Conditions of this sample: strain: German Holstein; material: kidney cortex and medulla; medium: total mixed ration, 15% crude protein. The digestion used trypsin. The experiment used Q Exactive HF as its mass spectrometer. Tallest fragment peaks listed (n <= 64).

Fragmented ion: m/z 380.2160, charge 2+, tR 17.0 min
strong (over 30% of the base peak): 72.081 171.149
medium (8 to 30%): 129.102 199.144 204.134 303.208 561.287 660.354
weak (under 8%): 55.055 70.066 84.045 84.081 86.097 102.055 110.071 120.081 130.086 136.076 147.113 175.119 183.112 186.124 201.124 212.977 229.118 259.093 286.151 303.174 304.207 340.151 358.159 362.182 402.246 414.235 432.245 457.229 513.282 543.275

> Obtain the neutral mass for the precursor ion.
758.417 Da. Working: subtract the proton mass 1.00728 from the m/z, then multiply by 2.

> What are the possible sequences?
VVEEVGK - high

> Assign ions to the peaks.
147.113 y1
204.134 y2
432.245 y4
561.287 y5
660.354 y6
199.144 b2
457.229 b4
129.102 y1-H2O
130.086 y1-NH3
186.124 y2-H2O
414.235 y4-H2O
543.275 y5-H2O
171.149 a2
201.124 internal VE-CO
229.118 internal VE
259.093 internal EE
340.151 internal VEE-H2O
358.159 internal VEE
72.081 immonium V
84.045 immonium E-H2O
84.081 immonium K-NH3
102.055 immonium E

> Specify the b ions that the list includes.
b2 and b4.

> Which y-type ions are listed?
y1, y2, y4, y5 and y6.

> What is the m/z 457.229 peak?
m/z 457.229, ion b4, the first 4 residues (VVEE), charge 1+.